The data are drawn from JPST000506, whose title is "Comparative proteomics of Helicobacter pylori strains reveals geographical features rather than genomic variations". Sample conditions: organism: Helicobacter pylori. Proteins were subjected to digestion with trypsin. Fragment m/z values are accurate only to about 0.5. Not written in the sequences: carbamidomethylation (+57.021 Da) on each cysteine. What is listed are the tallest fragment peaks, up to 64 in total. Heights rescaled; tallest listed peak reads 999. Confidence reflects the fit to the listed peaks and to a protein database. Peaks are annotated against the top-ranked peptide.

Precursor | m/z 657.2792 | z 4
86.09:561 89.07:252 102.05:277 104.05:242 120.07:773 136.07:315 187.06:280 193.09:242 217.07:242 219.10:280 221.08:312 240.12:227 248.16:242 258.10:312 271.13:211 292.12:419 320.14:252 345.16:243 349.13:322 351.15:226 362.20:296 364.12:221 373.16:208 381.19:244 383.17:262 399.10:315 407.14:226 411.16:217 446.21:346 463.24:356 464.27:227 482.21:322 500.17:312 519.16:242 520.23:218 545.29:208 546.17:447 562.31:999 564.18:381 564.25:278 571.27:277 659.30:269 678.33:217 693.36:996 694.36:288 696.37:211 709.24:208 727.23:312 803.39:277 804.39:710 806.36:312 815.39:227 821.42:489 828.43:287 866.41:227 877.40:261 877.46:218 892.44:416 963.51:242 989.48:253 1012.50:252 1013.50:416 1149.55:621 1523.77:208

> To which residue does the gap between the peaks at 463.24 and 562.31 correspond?
The gap amounts to 99.07; the matching residue is valine (V) at residue mass 99.07.

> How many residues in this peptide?
Residue count: 24.

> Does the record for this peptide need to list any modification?
Modifications to report: none.

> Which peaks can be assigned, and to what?
86.09  L/I immonium
102.05  a1
104.05  M immonium
120.07  F immonium
136.07  Y immonium
217.07  a2
248.16  y2
345.16  y3-NH3
362.20  y3
364.12  b6++
399.10  b4-H2O
411.16  y7++
463.24  y4
482.21  y9++
545.29  y5-NH3
546.17  b5-H2O
562.31  y5
564.18  b5
693.36  y6
694.36  y6 M+1
709.24  b6-H2O
727.23  b6
803.39  y7-H2O
804.39  y7-NH3
806.36  y15++
821.42  y7
892.44  y8
963.51  y9
1149.55  y11

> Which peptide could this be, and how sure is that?
1. EDDGFYMSAGYQIGEAAQMVTNTK (prob. 99%)

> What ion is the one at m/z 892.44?
The annotation at m/z 892.44 is y8, which stands for the last 8 residues (AQMVTNTK), charge 1+.